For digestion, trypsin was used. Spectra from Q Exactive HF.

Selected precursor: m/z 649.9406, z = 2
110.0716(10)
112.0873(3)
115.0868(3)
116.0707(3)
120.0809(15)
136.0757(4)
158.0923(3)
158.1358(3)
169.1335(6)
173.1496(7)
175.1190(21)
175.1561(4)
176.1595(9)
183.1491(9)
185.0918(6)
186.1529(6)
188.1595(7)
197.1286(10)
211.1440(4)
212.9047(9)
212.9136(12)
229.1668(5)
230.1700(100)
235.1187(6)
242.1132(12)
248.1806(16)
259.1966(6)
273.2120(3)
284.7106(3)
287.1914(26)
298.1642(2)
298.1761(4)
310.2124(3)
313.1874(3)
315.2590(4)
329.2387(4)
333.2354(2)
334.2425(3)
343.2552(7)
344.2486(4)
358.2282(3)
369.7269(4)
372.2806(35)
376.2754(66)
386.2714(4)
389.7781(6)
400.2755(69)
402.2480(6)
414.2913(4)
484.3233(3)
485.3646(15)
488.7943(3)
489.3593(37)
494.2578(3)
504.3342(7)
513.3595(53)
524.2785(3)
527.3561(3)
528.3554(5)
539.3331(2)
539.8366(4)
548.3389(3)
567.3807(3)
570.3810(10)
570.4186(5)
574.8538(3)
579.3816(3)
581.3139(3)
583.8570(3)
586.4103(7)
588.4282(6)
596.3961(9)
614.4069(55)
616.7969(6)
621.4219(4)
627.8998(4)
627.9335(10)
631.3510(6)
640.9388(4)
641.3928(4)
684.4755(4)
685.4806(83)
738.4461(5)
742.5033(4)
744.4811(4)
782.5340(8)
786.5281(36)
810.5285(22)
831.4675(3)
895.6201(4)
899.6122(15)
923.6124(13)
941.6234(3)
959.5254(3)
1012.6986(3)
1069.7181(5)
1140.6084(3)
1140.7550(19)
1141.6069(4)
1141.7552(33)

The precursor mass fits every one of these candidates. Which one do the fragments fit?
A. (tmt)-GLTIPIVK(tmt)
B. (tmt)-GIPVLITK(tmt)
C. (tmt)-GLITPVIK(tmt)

Answer: C

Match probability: 99%
Matched peaks: int. PV-CO = 169.1335; int. PV = 197.1286; tag ion = 230.1700; a(1)+ = 259.1966; b(1)+ = 287.1914; int. TPV = 298.1761; int. PVI = 310.2124; a(2)+ = 372.2806; y(1)+ = 376.2754; b(2)+ = 400.2755; a(3)+ = 485.3646; y(2)+ = 489.3593; b(3)+ = 513.3595; y(3)-H2O+ = 570.4186; a(4)+ = 586.4103; y(3)+ = 588.4282; b(4)-H2O+ = 596.3961; b(4)+ = 614.4069; p-H2O++ = 640.9388; y(4)+ = 685.4806; a(6)+ = 782.5340; y(5)+ = 786.5281; b(6)+ = 810.5285; a(7)+ = 895.6201; y(6)+ = 899.6122; b(7)+ = 923.6124; y(7)+ = 1012.6986